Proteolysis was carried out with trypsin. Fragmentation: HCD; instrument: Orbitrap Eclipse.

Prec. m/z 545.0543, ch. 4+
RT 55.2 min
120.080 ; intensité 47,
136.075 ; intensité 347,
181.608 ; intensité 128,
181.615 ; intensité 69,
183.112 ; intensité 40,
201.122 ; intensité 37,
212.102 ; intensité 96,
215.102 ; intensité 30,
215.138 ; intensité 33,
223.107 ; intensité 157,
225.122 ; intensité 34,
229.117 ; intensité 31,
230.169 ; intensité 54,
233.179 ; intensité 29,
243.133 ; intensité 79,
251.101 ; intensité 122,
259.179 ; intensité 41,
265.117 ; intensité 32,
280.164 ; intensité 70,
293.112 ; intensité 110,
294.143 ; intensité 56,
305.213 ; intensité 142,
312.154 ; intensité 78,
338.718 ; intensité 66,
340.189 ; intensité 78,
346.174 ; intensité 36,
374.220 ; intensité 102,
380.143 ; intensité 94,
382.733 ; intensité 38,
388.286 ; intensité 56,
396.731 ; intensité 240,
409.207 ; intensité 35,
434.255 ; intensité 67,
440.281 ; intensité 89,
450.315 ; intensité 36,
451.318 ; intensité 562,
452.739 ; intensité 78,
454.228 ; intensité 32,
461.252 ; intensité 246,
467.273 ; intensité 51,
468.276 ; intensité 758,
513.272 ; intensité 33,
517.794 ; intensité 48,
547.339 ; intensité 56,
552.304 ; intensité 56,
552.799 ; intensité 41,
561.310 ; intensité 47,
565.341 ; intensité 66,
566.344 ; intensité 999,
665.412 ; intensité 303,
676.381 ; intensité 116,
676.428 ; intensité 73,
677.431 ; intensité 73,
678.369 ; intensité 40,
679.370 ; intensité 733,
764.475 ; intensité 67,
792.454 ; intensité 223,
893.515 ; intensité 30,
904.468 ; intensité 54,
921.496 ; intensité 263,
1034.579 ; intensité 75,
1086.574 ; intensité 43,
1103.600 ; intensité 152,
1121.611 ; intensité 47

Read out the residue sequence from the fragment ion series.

The precursor has m/z 545.0543 and charge 4+, which gives a neutral mass of 2176.188 Da.

With water plus a proton (19.018) as the starting point, the y ladder from the C-terminus reads:
y1 451.318: +432.300 = K(+304.21)
y2 566.344: +115.026 = D
y3 665.412: +99.068 = V
y4 764.475: +99.063 = V
y5 893.515: +129.040 = E
Spacing between the final y ion and MH+: 1283.68 = residues left unassigned

Reading the b ions from the N-terminus, with a proton (1.007) as the start:
b1 468.276: +467.269 = Y with the terminal +304.21
b3 679.370: +211.094 = possibly N + P
b4 792.454: +113.084 = L/I
b5 921.496: +129.042 = E
b6 1034.579: +113.083 = L/I
b7 1121.611: +87.032 = S

Joining the ladders at b 1121.611 and y 893.515: 163.08 = Y

That gives [+304.2071]-Y[211.094 Da]LELSYEVVDK[+304.2071]; these steps do not settle the rest. I and L are not distinguished.

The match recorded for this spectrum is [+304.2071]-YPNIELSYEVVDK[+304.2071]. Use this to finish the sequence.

211.094 = PN (calculated 211.096)
Total: 2176.191 Da calculated, 2176.188 Da from the precursor.

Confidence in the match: confident, 99%
Marked peaks: immonium Y (136.075) | internal LS-H2O (183.112) | internal LS (201.122) | internal PN (212.102) | internal VD (215.102) | internal IE-CO (215.138) | internal SY-CO (223.107) | internal IE-H2O (225.122) | internal EV (229.117) | internal IE (243.133) | internal SY (251.101) | internal YE-CO (265.117) | internal YE (293.112) | tag ion (305.213) | internal SYE (380.143) | a1 (440.281) | y1 (451.318) | internal PNIE (454.228) | b1 (468.276) | y2 (566.344) | y3 (665.412) | b3 (679.370) | y4 (764.475) | b4 (792.454) | y5 (893.515) | b5-NH3 (904.468) | b5 (921.496) | b6 (1034.579) | b7-H2O (1103.600) | b7 (1121.611)